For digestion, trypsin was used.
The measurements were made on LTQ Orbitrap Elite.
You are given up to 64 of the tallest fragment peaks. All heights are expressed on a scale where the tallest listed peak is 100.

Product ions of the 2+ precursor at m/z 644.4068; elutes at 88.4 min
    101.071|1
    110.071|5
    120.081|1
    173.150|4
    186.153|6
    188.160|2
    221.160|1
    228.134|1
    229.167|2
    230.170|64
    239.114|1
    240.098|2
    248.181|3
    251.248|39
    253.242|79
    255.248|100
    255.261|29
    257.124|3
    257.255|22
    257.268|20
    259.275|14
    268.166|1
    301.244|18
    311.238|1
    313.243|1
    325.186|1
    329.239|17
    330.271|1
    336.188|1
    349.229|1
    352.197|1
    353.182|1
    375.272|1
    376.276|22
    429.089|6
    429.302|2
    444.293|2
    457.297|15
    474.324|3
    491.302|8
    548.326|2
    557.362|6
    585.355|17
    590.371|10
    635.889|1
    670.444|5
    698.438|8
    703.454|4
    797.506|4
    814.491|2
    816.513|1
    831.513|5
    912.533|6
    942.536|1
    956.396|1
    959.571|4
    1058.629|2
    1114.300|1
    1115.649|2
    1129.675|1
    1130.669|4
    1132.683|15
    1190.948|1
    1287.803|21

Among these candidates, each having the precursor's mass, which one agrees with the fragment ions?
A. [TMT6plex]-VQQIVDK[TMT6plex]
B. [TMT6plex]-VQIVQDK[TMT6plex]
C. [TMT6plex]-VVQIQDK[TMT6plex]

Pick A, [TMT6plex]-VQQIVDK[TMT6plex].

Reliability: 0.99
Annotated peaks: immonium Q (101.071); tag ion (230.170); a(1) (301.244); b(1) (329.239); y(1) (376.276); a(2) (429.302); b(2) (457.297); y(2) (491.302); a(3) (557.362); b(3) (585.355); y(3) (590.371); p-17^2+ (635.889); a(4) (670.444); b(4) (698.438); y(4) (703.454); b(5) (797.506); y(5)-17 (814.491); y(5) (831.513); b(6) (912.533); y(6)-17 (942.536); y(6) (959.571); p (1287.803)